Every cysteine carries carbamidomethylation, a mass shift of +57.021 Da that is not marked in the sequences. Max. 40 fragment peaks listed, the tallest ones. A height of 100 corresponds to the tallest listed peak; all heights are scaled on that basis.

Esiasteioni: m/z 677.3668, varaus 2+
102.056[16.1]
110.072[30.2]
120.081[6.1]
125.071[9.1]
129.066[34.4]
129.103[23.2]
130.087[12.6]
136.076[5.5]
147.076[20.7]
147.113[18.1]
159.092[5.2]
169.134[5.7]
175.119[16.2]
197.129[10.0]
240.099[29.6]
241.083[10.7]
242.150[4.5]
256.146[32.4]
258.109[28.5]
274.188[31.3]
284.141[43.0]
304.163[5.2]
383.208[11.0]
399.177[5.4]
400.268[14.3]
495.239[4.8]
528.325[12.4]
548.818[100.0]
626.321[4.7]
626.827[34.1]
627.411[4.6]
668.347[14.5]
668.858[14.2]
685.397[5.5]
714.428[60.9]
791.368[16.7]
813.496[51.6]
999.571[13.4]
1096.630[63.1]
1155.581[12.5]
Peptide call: EQPWVSVQPRK
ID confidence: confident, 99%
Runners-up: -
PTMs: none | Theoretical neutral mass: 1352.7201 Da | Intensity explained: 67% | Precursor neutral mass: 1352.719 Da | Residues the ladder does not order: E1-Q2, S6-V7, P9-R10
Ions assigned: 102.056 = a1 | 129.103 = y1-H2O | 130.087 = y1-NH3 | 147.113 = y1 | 159.092 = W immonium | 240.099 = b2-H2O | 241.083 = b2-NH3 | 256.146 = internal PW-CO | 258.109 = b2 | 284.141 = internal PW | 383.208 = internal PWV | 400.268 = y3 | 528.325 = y4 | 548.818 = y9^2+ | 668.858 = p-NH3^2+ | 714.428 = y6 | 813.496 = y7 | 999.571 = y8 | 1096.630 = y9

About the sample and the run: This sample is of Homo sapiens origin. Fragmentation | HCD.